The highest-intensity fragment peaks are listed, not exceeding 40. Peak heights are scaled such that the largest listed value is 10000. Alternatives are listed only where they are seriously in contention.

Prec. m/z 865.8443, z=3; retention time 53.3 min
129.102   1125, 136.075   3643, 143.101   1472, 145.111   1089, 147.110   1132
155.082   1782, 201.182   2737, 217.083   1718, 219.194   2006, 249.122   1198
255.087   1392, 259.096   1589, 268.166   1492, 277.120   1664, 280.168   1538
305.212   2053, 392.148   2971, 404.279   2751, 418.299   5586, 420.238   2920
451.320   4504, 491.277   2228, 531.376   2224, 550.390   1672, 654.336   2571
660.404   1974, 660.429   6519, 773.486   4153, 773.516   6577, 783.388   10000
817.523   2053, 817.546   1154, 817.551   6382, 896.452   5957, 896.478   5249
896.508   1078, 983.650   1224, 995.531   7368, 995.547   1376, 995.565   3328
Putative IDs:
#1 (itraq8)-LIELPLSESEYSLPGLVK(itraq8)	fairly confident
Mods: an iTRAQ 8-plex tag on the N-terminus and an iTRAQ 8-plex tag on K18
Calculated mass: 2594.5032 Da
Share of listed intensity explained: 31%
Backbone bonds with an ion: 8 of 17
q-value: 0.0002
Neutral mass: 2594.511 Da
Order not shown by the fragments: P5-L6, S7-L13, P14-L16
Ion assignments: 773.516 b4 | 660.429 b3 | 418.299 b1 | 451.320 y1 | 136.075 immonium Y | 531.376 b2 | 305.212 tag ion | 550.390 y2 | 268.166 int LPG | 983.650 b6 | 817.546 y5

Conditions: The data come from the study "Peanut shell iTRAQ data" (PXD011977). Sample species: Arachis hypogaea. Experimental condition: run type: fraction series; material: shell; extract: high-pH reversed-phase peptide fraction; itraq channels: mixed treatment conditions. The enzyme used for digestion was trypsin. Instrument = TripleTOF 5600.